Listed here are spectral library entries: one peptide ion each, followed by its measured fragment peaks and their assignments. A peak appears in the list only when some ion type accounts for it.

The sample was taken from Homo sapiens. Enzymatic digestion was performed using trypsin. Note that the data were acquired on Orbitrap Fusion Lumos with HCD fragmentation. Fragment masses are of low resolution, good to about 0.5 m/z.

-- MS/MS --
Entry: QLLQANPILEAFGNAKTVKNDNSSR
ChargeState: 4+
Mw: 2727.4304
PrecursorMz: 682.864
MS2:
  214.1   32 <a2>
  242.2   55 <b2>
  355.3   40 <b3>
  383.3   28 <b7^2>
  463.3   46 <y4>
  537.3   35 <y15^3 or b5-17>
  610.4   33 <y11^2>
  650.3   61 <b6-18>
  651.3   27 <b6-18 13C>
  668.3   87 <b6>
  692.5   21 <y6>
  695.8   29 <y13^2>
  769.3   76 <y14^2>
  805.3   45 <y15^2>
  820.2   44 <y7>
  869.9   35 <y16^2>
  919.6   23 <y8>
  926.5   100 <y17^2>
  1020.5   47 <y9>
  1031.5   24 <y19^2>
  1148.6   42 <y10>
Certainty: very strong